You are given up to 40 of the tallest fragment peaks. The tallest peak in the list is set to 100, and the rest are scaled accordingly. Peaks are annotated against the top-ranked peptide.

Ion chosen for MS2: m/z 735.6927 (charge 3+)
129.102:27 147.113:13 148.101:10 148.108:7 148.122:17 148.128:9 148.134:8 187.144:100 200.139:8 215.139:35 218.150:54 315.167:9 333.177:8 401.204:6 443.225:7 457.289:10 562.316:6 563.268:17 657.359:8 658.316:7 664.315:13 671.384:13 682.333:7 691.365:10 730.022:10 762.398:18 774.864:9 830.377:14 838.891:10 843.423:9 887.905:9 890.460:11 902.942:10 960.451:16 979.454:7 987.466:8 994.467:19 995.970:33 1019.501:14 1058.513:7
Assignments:
mz,ion
147.11,y(1) +K
218.15,y(2) +A
333.18,y(3) +D
563.27,y(5) +TE
691.37,y(6) +K
762.40,y(7) +A
890.46,y(8) +Q
1019.50,y(9) +E
774.86,y(14)++
838.89,y(15)++ +Q
902.94,y(16)++ +K
960.45,y(17)++ +D
995.97,y(18)++ +A
664.32,y(18)+++
215.14,b(2) +TI
401.20,b(4) +AD
657.36,b(6) +KQ
843.42,b(8) +AD
1058.51,b(10) +TN
658.32,b(12)++ +QE
994.47,b(18)++
129.10,y(1)-H2O
200.14,y(2)-H2O
315.17,y(3)-H2O
830.38,y(15)-NH3++
987.47,y(18)-NH3++
187.14,a(2)
730.02,precursor-NH3+++
443.23,internal ADKQ
Candidate peptides:
- TIADKQADTNQEQAKTEDAK (confidence 99%)
Modified residues: none
Formula: C89H149N27O38
Theoretical neutral mass: 2204.0557 Da
Share of listed intensity explained: 83%
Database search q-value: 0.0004
Protein's organism: Escherichia coli
Stretches of unproven order: T1-I2, A7-D8, T9-N10, T16-E17

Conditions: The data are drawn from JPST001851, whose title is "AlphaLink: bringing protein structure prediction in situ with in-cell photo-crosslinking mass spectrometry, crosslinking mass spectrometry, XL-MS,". The sample originates from Escherichia coli. The sample: run type: fraction series; strain: K12; material: cells; treatment: photo-leucine labelling and in-cell UV crosslinking; dose: 0.75 mM photo-leucine; time: 22 h growth; medium: M9 minimal medium with 0.2% glucose; extract: membrane fraction, crosslinked peptides enriched by SCX and SEC; fraction: SCX20_SEC10. Cleaved with trypsin. Data acquired on Orbitrap Fusion Lumos.